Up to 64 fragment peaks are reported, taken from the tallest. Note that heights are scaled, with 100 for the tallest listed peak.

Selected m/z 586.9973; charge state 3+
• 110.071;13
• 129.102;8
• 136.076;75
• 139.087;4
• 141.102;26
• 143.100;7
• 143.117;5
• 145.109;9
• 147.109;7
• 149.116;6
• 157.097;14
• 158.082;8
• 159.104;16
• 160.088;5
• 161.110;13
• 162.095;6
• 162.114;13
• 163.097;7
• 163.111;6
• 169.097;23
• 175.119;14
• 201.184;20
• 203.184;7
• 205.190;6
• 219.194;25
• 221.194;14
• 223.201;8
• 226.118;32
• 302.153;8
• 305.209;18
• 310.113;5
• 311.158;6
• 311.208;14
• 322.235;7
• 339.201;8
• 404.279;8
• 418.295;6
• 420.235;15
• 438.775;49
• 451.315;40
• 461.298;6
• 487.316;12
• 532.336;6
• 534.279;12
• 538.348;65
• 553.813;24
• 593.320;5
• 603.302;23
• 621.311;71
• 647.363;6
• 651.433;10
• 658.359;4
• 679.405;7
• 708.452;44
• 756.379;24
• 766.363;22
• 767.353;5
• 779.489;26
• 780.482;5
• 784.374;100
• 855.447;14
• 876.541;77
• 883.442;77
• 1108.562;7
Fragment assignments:
- 136.08: imm(Y)
- 141.10: int(PA-CO)
- 169.10: int(PA)
- 226.12: int(PAG)
- 305.21: intact tag
- 339.20: int(PAGL)
- 420.24: b(1)
- 438.78: y(6)++
- 451.32: y(1)
- 534.28: b(2)
- 538.35: y(2)
- 593.32: a(3)
- 603.30: b(3)-H2O
- 621.31: b(3)
- 651.43: y(3)
- 708.45: y(4)
- 756.38: a(4)
- 766.36: b(4)-H2O
- 767.35: b(4)-NH3
- 779.49: y(5)
- 784.37: b(4)
- 855.45: a(5)
- 876.54: y(6)
- 883.44: b(5)
- 1108.56: b(8)
Interpretation: (itraq8)-DNSYVPAGLSK(itraq8)
Estimated confidence: very high, 99%
Modified residues: an iTRAQ 8-plex tag on the N-terminus and an iTRAQ 8-plex tag on K11
Calculated monoisotopic mass: 1757.9773 Da
Precursor mass error: -4.1 ppm
Intensity explained: 71%
Cleavages seen: 10 of 10
Observed mass: 1757.970 Da

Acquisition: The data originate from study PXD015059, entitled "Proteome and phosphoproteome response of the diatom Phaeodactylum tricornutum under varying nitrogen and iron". Biological source: Phaeodactylum tricornutum. Conditions of this sample: material: cells. The peptides result from digestion with trypsin. Acquisition instrument: LTQ Orbitrap Velos.